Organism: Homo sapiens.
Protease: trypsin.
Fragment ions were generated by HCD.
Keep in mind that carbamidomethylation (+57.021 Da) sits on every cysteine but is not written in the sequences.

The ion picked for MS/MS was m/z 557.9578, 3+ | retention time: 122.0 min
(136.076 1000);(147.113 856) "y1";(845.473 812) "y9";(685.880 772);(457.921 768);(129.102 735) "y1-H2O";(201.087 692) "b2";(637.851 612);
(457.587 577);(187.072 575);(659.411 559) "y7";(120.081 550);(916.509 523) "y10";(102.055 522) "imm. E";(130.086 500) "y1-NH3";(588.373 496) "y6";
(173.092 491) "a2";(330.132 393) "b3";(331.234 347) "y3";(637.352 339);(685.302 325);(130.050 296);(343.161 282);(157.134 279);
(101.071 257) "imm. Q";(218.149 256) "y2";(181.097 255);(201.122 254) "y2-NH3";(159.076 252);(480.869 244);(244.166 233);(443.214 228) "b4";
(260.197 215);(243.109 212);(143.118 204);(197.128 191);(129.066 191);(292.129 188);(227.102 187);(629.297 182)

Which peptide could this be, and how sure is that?
AEQ[+0.9840]INQAAGEASAVLAK
Conf.: firm, 98%
Lower-ranked matches: none

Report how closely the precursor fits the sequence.
Compared with the calculated m/z (557.9565), the error amounts to +2.4 ppm.